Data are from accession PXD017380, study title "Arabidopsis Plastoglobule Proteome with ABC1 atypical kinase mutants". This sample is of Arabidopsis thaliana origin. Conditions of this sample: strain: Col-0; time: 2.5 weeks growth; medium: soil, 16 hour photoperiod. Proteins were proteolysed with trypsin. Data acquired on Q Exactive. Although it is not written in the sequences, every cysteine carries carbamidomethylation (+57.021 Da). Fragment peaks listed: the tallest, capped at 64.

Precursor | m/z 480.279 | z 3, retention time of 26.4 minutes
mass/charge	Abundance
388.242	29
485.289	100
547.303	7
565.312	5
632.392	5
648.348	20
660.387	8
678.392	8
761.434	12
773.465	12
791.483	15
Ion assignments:
ion	m/z
y5	485.289
y6 +Y	648.348
y7 +L	761.434
b5	565.312
b6 +L	678.392
b7 +L	791.483
b5-H2O	547.303
b6-H2O	660.387
b7-H2O	773.465
Possible peptides:
#1 EKAHVLLYPGGVR | 90%
Explained intensity: 85%
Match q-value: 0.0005